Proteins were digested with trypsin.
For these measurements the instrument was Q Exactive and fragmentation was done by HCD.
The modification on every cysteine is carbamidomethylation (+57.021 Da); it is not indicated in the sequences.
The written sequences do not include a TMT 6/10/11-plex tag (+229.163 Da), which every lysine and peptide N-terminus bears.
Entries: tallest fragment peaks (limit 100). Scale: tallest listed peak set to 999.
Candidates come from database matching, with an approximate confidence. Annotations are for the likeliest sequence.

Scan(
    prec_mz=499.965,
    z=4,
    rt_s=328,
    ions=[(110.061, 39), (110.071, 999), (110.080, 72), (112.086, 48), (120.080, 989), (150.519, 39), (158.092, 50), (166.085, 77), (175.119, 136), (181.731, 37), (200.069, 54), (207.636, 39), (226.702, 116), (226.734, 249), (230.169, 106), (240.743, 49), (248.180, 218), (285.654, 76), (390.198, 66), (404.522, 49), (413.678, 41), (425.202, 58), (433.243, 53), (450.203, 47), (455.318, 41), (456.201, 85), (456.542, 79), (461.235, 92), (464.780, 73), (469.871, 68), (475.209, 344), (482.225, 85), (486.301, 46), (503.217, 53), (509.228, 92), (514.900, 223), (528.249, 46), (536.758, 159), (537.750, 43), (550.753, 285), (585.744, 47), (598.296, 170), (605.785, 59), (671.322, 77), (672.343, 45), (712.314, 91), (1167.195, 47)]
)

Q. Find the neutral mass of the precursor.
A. A neutral mass of 1995.831 Da follows from (m/z − 1.00728) × 4.

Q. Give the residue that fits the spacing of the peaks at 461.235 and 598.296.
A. The difference is 137.061, which corresponds to histidine (H), residue mass 137.059.

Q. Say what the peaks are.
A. y1+ +F 166.085, b1+ +C 390.198, b2+ +A 461.235, b3+ +H 598.296, b5++ +HN 425.202, b6++ +N 482.225, b7++ +H 550.753, b9+++ +HE 456.201, b10++ +G 712.314, b10+++ 475.209, a2+ 433.243, immonium H 110.071, immonium F 120.080, intact tag 230.169, b9+++ isotope 456.542

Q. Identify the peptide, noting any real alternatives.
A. CAHHNNHHEGFM[Oxidation]NF, firm

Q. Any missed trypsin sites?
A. No missed cleavages.